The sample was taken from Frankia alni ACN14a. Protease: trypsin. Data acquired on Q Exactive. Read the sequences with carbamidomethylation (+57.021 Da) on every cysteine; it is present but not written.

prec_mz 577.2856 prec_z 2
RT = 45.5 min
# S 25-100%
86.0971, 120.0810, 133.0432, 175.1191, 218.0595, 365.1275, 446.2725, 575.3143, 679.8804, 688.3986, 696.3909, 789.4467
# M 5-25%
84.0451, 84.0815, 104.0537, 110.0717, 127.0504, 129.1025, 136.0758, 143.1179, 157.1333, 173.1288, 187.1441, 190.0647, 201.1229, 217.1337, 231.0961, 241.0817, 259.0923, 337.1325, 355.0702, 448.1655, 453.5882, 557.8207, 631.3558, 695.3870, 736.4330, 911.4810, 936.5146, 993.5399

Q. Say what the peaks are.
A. y1+ +R 175.1191, y4+ +GTL 446.2725, y5+ +E 575.3143, y6+ +L 688.3986, y7+ +T 789.4467, y8+ +F 936.5146, y9+ +G 993.5399, b2+ +CG 218.0595, b3+ +F 365.1275, b4-H2O+ 448.1655, a1+ 133.0432, a2+ 190.0647, a3+ 337.1325, Imm-E-H2O 84.0451, Imm-L/I 86.0971, Imm-F 120.0810

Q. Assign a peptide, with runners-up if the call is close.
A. CGFTLEGTLR
Estimated confidence: very strong

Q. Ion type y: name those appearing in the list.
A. y1, y4, y5, y6, y7, y8 and y9.